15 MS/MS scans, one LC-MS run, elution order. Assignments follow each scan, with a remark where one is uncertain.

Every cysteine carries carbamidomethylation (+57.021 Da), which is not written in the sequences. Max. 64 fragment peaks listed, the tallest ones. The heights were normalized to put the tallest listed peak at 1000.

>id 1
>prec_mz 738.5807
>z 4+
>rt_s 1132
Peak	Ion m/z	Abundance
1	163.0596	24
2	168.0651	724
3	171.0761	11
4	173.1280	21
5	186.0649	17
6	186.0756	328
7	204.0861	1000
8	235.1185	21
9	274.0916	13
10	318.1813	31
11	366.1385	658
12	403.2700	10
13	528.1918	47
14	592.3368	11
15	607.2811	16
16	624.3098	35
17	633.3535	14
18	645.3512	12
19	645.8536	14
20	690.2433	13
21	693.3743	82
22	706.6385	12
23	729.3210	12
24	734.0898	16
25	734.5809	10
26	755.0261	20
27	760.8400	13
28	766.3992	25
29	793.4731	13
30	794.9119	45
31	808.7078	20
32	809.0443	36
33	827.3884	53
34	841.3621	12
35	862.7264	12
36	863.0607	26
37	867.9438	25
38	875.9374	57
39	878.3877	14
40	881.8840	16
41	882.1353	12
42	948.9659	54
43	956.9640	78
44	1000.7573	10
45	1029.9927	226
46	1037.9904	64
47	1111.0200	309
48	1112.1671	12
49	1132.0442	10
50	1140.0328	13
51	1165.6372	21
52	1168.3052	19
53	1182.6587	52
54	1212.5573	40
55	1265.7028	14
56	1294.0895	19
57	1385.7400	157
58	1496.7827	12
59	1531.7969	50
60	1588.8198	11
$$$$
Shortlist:
* IGFLKPHEN(HexNAc4Hex5Fuc1)K - 90%
Peak identities: 168.0651 is HexNAc-2H2O oxonium | 186.0756 is HexNAc-H2O oxonium | 204.0861 is HexNAc oxonium | 235.1185 is internal PH | 318.1813 is b3 | 366.1385 is HexHexNAc oxonium | 528.1918 is Hex2HexNAc oxonium | 607.2811 is y5-NH3 | 624.3098 is y5 | 693.3743 is Y1 2+ | 766.3992 is Y1+Fuc 2+ | 793.4731 is b7 | 794.9119 is Y2 2+ | 867.9438 is Y2+Fuc 2+ | 875.9374 is Y3 2+ | 956.9640 is Y4 2+ | 1037.9904 is Y5 2+ | 1182.6587 is Y0 | 1385.7400 is Y1 | 1531.7969 is Y1+Fuc | 1588.8198 is Y2

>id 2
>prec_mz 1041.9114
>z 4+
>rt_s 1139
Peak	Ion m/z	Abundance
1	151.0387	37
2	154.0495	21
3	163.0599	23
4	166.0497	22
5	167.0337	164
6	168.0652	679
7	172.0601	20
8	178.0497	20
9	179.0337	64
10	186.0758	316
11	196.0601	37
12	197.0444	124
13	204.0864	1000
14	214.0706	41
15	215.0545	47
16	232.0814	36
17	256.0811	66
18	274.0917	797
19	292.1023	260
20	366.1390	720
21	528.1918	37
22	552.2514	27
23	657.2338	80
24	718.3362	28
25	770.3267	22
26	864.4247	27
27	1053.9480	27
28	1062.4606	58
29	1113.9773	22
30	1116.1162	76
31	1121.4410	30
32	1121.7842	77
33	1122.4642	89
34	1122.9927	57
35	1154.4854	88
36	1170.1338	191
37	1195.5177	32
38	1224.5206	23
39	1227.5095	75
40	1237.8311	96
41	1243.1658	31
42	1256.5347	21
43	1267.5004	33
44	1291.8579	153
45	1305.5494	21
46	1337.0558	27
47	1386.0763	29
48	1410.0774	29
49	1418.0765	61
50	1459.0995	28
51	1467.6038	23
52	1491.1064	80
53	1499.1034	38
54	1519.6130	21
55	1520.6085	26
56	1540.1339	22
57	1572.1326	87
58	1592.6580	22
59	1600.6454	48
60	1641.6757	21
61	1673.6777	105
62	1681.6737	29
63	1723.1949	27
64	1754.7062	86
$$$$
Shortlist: unidentified

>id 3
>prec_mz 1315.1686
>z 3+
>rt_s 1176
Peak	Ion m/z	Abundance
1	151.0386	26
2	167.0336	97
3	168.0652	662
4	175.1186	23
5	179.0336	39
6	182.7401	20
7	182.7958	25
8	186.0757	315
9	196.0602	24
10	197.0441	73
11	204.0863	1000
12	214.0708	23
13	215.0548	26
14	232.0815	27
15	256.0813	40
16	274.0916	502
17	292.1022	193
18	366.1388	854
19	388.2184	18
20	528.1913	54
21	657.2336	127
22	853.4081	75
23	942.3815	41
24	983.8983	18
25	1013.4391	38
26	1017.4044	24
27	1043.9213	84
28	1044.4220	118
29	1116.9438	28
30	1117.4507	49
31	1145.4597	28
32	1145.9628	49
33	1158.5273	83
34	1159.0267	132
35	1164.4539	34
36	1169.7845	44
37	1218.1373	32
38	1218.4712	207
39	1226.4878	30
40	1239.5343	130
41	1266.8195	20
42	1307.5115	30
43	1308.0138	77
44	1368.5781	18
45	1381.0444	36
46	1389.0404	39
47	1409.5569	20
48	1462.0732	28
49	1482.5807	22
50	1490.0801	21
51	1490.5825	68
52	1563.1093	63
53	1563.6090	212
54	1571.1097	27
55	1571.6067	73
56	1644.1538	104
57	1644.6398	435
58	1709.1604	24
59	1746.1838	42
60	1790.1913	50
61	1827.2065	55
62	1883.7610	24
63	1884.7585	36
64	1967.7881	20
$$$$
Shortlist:
* GPN(HexNAc4Hex5Fuc1NeuAc1)CSEPECPGNCHLR - 90%
Peak identities: 168.0652 is HexNAc-2H2O oxonium | 175.1186 is y1 | 186.0757 is HexNAc-H2O oxonium | 204.0863 is HexNAc oxonium | 274.0916 is NeuAc-H2O oxonium | 292.1022 is NeuAc oxonium | 366.1388 is HexHexNAc oxonium | 528.1913 is Hex2HexNAc oxonium | 657.2336 is HexHexNAcNeuAc oxonium | 853.4081 is y7 | 942.3815 is Y0 2+ | 1013.4391 is y8 | 1043.9213 is Y1 2+ | 1044.4220 is Y1 2+ iso1 | 1116.9438 is Y1+Fuc 2+ | 1117.4507 is Y1+Fuc 2+ iso1 | 1145.4597 is Y2 2+ | 1145.9628 is Y2 2+ iso1 | 1226.4878 is Y3 2+ | 1239.5343 is y10 | 1307.5115 is Y4 2+ | 1308.0138 is Y4 2+ iso1 | 1368.5781 is y11 | 1883.7610 is Y0 | 1884.7585 is Y0 iso1

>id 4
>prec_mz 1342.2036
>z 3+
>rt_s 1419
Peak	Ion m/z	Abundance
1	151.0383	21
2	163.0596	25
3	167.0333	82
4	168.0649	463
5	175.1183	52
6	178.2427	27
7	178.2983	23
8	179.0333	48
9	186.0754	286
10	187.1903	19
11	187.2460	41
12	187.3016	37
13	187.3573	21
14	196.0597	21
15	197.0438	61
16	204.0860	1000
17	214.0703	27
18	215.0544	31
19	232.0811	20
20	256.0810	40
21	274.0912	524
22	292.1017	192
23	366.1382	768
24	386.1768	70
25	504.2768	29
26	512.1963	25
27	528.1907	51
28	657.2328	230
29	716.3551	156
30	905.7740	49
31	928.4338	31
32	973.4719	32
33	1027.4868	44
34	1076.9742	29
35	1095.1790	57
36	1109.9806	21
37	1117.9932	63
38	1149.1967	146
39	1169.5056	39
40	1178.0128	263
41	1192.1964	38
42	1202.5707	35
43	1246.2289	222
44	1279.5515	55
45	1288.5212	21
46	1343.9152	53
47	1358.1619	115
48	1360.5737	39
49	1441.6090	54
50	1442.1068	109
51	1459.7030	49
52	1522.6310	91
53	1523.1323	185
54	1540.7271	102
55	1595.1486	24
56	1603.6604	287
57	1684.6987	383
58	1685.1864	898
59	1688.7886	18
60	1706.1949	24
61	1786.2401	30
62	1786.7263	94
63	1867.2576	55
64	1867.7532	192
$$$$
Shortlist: not identified

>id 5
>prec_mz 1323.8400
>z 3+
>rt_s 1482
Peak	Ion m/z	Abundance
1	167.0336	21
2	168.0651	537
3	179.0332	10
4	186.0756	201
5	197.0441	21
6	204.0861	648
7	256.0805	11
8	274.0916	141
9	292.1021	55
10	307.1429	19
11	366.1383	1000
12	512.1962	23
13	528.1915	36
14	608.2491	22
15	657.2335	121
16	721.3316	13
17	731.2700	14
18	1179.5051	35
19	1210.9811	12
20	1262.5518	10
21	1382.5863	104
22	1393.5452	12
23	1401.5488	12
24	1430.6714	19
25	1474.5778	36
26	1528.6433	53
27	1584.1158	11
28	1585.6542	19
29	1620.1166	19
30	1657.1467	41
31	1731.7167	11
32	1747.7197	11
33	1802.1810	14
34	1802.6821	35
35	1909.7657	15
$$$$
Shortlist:
* GN(HexNAc6Hex7Fuc1NeuAc1)ESALWDCK - 90%
Peak identities: 168.0651 is HexNAc-2H2O oxonium | 186.0756 is HexNAc-H2O oxonium | 204.0861 is HexNAc oxonium | 274.0916 is NeuAc-H2O oxonium | 292.1021 is NeuAc oxonium | 307.1429 is y2 | 366.1383 is HexHexNAc oxonium | 512.1962 is HexHexNAcFuc oxonium | 528.1915 is Hex2HexNAc oxonium | 608.2491 is y4 | 657.2335 is HexHexNAcNeuAc oxonium | 721.3316 is y5 | 1179.5051 is Y0 | 1382.5863 is Y1 | 1528.6433 is Y1+Fuc | 1585.6542 is Y2 | 1731.7167 is Y2+Fuc | 1747.7197 is Y3 | 1909.7657 is Y4

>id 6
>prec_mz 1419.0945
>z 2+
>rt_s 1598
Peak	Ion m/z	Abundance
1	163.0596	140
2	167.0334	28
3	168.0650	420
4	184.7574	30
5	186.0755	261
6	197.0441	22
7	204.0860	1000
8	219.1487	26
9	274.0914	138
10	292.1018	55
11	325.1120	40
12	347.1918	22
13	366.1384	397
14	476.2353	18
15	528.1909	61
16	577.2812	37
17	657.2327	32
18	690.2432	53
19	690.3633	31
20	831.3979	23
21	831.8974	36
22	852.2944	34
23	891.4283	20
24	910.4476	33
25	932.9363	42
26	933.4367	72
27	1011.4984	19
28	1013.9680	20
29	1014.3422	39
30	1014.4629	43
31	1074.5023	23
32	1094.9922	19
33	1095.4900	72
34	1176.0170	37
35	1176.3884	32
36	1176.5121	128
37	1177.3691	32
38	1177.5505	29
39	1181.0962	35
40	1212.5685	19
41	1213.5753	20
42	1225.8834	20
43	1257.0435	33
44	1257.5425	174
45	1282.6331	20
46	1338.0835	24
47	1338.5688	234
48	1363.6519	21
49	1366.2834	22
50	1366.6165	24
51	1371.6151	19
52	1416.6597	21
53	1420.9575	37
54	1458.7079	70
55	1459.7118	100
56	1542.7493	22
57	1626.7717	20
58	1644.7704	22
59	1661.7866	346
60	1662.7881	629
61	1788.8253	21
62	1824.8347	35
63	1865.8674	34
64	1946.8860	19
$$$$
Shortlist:
* FVNSTGYLTEAEK carrying about 1378 Da of N-glycan of unsettled composition - 90%
Peak identities: 168.0650 is HexNAc-2H2O oxonium | 186.0755 is HexNAc-H2O oxonium | 204.0860 is HexNAc oxonium | 219.1487 is a2 | 347.1918 is y3 | 366.1384 is HexHexNAc oxonium | 476.2353 is y4 | 528.1909 is Hex2HexNAc oxonium | 577.2812 is y5 | 690.3633 is y6 | 831.3979 is Y1 2+ | 831.8974 is Y1 2+ iso1 | 910.4476 is y8 | 932.9363 is Y2 2+ | 933.4367 is Y2 2+ iso1 | 1011.4984 is y9 | 1013.9680 is Y3 2+ | 1014.4629 is Y3 2+ iso1 | 1094.9922 is Y4 2+ | 1095.4900 is b10-NH3 | 1176.0170 is Y5 2+ | 1212.5685 is y11 | 1213.5753 is y11 iso1 | 1458.7079 is Y0 | 1459.7118 is Y0 iso1 | 1661.7866 is Y1 | 1662.7881 is Y1 iso1

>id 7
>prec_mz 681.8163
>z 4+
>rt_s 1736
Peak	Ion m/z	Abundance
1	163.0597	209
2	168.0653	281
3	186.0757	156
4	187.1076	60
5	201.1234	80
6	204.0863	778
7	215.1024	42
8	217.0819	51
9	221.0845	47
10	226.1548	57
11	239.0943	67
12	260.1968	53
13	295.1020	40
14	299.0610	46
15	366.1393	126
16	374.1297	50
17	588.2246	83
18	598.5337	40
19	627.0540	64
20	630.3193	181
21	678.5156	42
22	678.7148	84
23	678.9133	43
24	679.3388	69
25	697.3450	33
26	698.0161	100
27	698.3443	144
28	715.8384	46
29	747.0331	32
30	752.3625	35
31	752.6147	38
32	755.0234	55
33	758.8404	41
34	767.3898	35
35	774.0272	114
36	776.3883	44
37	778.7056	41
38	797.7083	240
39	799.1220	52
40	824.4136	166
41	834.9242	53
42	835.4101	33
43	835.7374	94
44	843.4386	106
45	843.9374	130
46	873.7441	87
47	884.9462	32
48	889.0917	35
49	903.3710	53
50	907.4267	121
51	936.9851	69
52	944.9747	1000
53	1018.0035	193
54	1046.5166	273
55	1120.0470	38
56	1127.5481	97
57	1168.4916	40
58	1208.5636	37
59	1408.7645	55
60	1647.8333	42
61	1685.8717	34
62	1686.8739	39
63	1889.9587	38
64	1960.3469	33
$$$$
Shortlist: not identified

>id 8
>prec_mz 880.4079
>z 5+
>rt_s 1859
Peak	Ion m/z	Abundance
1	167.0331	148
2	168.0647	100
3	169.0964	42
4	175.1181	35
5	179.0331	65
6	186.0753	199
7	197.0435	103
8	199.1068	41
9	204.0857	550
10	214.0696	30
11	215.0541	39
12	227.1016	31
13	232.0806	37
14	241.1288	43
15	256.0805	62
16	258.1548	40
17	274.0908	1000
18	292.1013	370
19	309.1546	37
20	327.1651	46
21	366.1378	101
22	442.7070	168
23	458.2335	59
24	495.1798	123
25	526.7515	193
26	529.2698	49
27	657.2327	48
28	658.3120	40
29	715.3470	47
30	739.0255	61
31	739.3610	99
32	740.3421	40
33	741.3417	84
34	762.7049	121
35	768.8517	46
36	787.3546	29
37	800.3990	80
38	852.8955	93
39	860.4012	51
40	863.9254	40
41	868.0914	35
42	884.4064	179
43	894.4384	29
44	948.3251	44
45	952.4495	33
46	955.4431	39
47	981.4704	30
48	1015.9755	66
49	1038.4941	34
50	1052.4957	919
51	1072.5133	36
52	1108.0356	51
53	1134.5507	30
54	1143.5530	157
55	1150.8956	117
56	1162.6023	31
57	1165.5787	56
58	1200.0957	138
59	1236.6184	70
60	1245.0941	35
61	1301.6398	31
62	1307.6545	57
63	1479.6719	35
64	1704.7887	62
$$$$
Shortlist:
* TRPGEAGPGASGPESGAGPAPTQLAALPAPEEAGPER plus O-linked sugar of composition HexNAc1Hex1NeuAc2 (+947.323 Da), site not determined - 90%
Peak identities: 168.0647 is HexNAc-2H2O oxonium | 169.0964 is internal PA | 175.1181 is y1 | 186.0753 is HexNAc-H2O oxonium | 199.1068 is internal PT | 204.0857 is HexNAc oxonium | 227.1016 is internal PE | 241.1288 is b2-NH3 | 258.1548 is b2 | 274.0908 is NeuAc-H2O oxonium | 292.1013 is NeuAc oxonium | 309.1546 is internal PTQ-H2O | 327.1651 is internal PTQ | 366.1378 is HexHexNAc oxonium | 442.7070 is y8 2+ | 458.2335 is y4 | 526.7515 is y10 2+ | 529.2698 is y5 | 657.2327 is HexHexNAcNeuAc oxonium | 658.3120 is y6 | 740.3421 is b17 2+ | 768.8517 is b18 2+ | 787.3546 is y7 | 852.8955 is b20 2+ | 884.4064 is y8 | 894.4384 is b10 | 955.4431 is y9 | 981.4704 is b11 | 1015.9755 is b23 2+ | 1038.4941 is b12 | 1052.4957 is y10 | 1072.5133 is b24 2+ | 1108.0356 is b25 2+ | 1134.5507 is b26-H2O 2+ | 1143.5530 is b26 2+ | 1150.8956 is Y0 3+ | 1165.5787 is y11 | 1200.0957 is b27 2+ | 1236.6184 is y12 | 1307.6545 is y13 | 1479.6719 is b17 | 1704.7887 is b20

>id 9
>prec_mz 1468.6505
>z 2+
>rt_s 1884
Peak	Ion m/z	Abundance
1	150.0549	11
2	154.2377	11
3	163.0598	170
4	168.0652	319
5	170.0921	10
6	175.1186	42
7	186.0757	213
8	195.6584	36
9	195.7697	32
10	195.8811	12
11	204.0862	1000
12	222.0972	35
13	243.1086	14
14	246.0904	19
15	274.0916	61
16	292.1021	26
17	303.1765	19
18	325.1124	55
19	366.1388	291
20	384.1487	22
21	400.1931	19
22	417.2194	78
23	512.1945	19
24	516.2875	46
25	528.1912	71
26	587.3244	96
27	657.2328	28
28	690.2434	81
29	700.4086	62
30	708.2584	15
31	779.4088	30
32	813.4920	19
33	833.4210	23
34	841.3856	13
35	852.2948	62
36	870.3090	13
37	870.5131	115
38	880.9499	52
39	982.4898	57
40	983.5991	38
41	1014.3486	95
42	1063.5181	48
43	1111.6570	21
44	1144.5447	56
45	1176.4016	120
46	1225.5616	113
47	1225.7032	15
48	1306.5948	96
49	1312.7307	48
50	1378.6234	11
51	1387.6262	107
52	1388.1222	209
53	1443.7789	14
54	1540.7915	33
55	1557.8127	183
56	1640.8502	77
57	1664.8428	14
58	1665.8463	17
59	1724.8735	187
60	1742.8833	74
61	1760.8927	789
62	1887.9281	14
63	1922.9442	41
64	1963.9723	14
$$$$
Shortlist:
* NMSNQLGLLAVNQR plus an N-glycan near 1378 Da; its composition is open - 90%
Peak identities: 168.0652 is HexNAc-2H2O oxonium | 175.1186 is y1 | 186.0757 is HexNAc-H2O oxonium | 204.0862 is HexNAc oxonium | 243.1086 is internal NQ | 246.0904 is b2 | 303.1765 is y2 | 366.1388 is HexHexNAc oxonium | 400.1931 is y3-NH3 | 417.2194 is y3 | 516.2875 is y4 | 528.1912 is Hex2HexNAc oxonium | 587.3244 is y5 | 700.4086 is y6 | 779.4088 is Y0 2+ | 813.4920 is y7 | 841.3856 is b8-NH3 | 870.5131 is y8 | 880.9499 is Y1 2+ | 982.4898 is Y2 2+ | 983.5991 is y9 | 1063.5181 is Y3 2+ | 1111.6570 is y10 | 1144.5447 is Y4 2+ | 1225.5616 is Y5 2+ | 1225.7032 is y11 | 1312.7307 is y12 | 1443.7789 is y13 | 1557.8127 is Y0 | 1760.8927 is Y1 | 1963.9723 is Y2

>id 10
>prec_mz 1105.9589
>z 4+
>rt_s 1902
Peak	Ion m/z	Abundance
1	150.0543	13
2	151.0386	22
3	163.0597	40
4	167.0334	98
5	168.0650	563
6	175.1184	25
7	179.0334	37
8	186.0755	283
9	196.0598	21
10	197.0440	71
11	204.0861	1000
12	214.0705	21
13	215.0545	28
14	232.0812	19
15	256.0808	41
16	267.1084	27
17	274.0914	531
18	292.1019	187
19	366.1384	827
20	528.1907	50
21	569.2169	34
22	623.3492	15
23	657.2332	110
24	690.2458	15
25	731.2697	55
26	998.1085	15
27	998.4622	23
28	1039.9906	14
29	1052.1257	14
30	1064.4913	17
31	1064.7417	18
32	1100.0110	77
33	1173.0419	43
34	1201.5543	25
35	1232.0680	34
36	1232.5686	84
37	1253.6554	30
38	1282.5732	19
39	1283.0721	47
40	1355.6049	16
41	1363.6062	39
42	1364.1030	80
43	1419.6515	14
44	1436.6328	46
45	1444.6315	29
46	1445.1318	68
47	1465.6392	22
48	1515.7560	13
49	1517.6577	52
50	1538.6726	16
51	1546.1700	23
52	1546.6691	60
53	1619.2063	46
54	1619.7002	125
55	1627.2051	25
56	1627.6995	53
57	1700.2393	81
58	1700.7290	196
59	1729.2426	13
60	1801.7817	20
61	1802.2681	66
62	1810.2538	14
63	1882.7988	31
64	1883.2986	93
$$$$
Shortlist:
* HEN(HexNAc5Hex6Fuc1NeuAc1)TSSSPIQYEFSLTR - 90%
Peak identities: 168.0650 is HexNAc-2H2O oxonium | 175.1184 is y1 | 186.0755 is HexNAc-H2O oxonium | 204.0861 is HexNAc oxonium | 267.1084 is b2 | 274.0914 is NeuAc-H2O oxonium | 292.1019 is NeuAc oxonium | 366.1384 is HexHexNAc oxonium | 528.1907 is Hex2HexNAc oxonium | 623.3492 is y5 | 657.2332 is HexHexNAcNeuAc oxonium | 998.4622 is Y0 2+ | 1100.0110 is Y1 2+ | 1173.0419 is Y1+Fuc 2+ | 1201.5543 is Y2 2+ | 1253.6554 is y10 | 1282.5732 is Y3 2+ | 1283.0721 is Y3 2+ iso1 | 1355.6049 is b12-H2O | 1363.6062 is Y4 2+ | 1364.1030 is Y4 2+ iso1 | 1444.6315 is Y5 2+ | 1445.1318 is Y5 2+ iso1

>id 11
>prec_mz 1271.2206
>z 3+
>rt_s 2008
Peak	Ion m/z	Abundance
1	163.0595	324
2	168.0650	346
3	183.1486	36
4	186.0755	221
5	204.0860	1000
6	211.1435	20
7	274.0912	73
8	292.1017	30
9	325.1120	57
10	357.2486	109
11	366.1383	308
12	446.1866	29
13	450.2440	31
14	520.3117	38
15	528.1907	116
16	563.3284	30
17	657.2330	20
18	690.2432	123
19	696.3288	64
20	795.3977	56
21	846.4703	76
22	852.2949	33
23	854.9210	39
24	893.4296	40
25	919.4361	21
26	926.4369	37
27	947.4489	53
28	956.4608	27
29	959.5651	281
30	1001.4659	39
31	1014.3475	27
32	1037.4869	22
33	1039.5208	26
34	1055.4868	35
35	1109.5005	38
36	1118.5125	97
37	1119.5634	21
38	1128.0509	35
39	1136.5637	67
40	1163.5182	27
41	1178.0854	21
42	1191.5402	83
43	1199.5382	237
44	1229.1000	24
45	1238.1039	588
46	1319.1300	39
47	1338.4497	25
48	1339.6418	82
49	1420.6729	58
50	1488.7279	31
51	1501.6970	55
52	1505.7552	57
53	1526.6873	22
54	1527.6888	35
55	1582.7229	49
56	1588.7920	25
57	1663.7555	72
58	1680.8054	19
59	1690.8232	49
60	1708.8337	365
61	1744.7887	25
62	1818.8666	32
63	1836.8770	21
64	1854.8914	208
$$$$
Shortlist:
* ENTSDPSLVIAFGR carrying about 2305 Da of N-glycan of unsettled composition, taking the precursor as the M+1 isotope peak - 90%
Peak identities: 168.0650 is HexNAc-2H2O oxonium | 186.0755 is HexNAc-H2O oxonium | 204.0860 is HexNAc oxonium | 366.1383 is HexHexNAc oxonium | 450.2440 is y4 | 528.1907 is Hex2HexNAc oxonium | 563.3284 is y5 | 854.9210 is Y1 2+ | 956.4608 is Y2 2+ | 959.5651 is y9 | 1037.4869 is Y3 2+ | 1118.5125 is Y4 2+ | 1199.5382 is Y5 2+ | 1505.7552 is Y0 | 1708.8337 is Y1 | 1854.8914 is Y1+Fuc

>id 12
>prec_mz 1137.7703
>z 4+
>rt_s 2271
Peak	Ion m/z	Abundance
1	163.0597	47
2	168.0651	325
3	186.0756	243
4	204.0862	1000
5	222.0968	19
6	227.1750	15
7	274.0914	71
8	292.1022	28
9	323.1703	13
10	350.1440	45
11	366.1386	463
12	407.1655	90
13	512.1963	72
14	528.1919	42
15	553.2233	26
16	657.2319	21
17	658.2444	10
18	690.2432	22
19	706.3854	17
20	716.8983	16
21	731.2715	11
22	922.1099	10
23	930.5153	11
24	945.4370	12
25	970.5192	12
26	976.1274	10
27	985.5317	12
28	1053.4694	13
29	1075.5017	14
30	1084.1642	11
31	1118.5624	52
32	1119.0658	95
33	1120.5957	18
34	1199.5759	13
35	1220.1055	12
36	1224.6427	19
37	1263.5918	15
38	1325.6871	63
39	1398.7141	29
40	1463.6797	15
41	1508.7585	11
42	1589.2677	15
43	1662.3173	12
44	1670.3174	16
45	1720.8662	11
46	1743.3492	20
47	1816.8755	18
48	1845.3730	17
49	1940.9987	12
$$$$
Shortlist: not identified

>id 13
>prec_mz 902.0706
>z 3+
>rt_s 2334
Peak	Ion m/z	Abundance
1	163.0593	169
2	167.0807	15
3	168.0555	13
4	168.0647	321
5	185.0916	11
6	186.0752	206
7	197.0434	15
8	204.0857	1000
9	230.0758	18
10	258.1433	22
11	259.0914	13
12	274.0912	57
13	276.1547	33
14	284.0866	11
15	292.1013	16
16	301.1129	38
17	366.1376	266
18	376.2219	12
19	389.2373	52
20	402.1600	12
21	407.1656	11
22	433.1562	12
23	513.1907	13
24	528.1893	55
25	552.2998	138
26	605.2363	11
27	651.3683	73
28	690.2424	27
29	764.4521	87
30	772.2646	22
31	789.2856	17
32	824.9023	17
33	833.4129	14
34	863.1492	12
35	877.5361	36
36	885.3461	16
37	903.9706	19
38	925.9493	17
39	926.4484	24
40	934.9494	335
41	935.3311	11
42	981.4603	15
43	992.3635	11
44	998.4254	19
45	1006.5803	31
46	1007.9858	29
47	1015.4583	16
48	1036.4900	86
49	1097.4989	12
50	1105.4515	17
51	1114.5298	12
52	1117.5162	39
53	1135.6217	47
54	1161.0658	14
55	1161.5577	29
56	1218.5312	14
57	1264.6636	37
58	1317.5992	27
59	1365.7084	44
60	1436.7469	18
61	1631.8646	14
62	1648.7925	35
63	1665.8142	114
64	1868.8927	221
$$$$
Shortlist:
* DNATEEEILVYLEK carrying about 1038 Da of N-glycan of unsettled composition - 90%
Peak identities: 168.0647 is HexNAc-2H2O oxonium | 186.0752 is HexNAc-H2O oxonium | 204.0857 is HexNAc oxonium | 230.0758 is b2 | 258.1433 is y2-H2O | 259.0914 is internal EE | 276.1547 is y2 | 284.0866 is b3-NH3 | 301.1129 is b3 | 366.1376 is HexHexNAc oxonium | 376.2219 is internal LVY | 389.2373 is y3 | 402.1600 is b4 | 513.1907 is b5-H2O | 528.1893 is Hex2HexNAc oxonium | 552.2998 is y4 | 651.3683 is y5 | 764.4521 is y6 | 772.2646 is b7-NH3 | 789.2856 is b7 | 833.4129 is Y0 2+ | 877.5361 is y7 | 885.3461 is b8-NH3 | 934.9494 is Y1 2+ | 998.4254 is b9-NH3 | 1006.5803 is y8 | 1007.9858 is Y1+Fuc 2+ | 1015.4583 is b9 | 1036.4900 is Y2 2+ | 1097.4989 is b10-NH3 | 1114.5298 is b10 | 1117.5162 is Y3 2+ | 1135.6217 is y9 | 1264.6636 is y10 | 1365.7084 is y11 | 1436.7469 is y12 | 1665.8142 is Y0 | 1868.8927 is Y1

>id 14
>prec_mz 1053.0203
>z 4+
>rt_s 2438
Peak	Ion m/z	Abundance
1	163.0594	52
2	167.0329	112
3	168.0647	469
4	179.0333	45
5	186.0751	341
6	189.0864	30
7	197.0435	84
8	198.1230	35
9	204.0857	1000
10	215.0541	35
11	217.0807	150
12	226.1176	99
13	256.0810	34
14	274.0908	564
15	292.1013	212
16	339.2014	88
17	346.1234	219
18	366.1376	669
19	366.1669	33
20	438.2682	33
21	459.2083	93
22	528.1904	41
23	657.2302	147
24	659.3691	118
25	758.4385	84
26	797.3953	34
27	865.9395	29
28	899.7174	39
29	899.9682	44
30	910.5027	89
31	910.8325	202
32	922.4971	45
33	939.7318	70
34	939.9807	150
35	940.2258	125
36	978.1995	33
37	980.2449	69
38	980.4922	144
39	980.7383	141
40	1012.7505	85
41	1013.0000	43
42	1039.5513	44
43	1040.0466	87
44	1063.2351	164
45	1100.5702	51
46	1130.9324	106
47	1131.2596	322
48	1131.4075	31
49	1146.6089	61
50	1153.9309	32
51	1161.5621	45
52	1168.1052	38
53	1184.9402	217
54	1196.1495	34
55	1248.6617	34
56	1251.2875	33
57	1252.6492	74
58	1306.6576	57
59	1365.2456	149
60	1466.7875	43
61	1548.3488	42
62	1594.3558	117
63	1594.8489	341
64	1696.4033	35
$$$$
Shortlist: no confident match

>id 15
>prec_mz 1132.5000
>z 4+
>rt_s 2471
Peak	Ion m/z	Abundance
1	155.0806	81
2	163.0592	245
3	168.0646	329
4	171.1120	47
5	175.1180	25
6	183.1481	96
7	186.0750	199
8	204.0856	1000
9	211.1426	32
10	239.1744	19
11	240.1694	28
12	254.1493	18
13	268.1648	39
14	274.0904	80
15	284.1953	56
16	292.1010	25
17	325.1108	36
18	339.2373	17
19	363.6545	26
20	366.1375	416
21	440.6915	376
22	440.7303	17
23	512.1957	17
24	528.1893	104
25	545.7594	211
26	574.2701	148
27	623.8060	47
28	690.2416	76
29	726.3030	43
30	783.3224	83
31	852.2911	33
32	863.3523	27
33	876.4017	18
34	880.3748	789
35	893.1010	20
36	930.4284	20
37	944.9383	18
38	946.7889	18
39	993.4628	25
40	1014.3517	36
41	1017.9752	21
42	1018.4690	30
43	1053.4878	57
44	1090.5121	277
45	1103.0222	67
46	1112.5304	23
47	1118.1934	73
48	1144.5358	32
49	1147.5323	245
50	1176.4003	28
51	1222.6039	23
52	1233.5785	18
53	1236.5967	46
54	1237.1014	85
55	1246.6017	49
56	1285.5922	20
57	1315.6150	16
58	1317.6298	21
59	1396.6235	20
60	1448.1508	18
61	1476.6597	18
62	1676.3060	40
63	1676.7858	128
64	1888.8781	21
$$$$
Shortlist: unidentified

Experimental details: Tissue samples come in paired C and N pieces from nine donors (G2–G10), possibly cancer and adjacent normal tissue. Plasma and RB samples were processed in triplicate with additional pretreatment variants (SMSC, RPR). Protease used: trypsin. For these spectra the fragmentation method was HCD.